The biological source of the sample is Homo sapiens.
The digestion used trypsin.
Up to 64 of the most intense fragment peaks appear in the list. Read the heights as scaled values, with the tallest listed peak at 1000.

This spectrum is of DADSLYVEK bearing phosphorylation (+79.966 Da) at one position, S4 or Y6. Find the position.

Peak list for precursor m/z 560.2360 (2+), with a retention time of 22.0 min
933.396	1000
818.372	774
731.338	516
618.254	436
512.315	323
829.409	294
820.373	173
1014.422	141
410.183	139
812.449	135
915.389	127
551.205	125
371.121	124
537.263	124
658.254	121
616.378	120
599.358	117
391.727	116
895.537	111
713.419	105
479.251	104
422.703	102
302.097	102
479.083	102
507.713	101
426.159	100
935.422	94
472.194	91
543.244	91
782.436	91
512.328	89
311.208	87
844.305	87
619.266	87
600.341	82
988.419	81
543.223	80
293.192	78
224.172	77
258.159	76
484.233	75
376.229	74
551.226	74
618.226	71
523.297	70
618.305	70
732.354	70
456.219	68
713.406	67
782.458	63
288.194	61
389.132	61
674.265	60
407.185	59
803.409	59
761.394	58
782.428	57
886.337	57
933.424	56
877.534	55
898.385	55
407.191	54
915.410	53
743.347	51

Y6 accounts for b4 at 389.132, y4 at 618.254 and y5 at 731.338, which S4 cannot do. The site is Y6, and the peptide is written DADSLY(ph)VEK.

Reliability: 0.99
Marked peaks: 618.254 (y4) | 731.338 (y5) | 818.372 (y6) | 933.396 (y7) | 302.097 (b3) | 389.132 (b4) | 844.305 (b7) | 915.389 (y7-H2O) | 371.121 (b4-H2O) | 551.226 (precursor-H2O^2+) | 543.223 (int SLY(ph)V)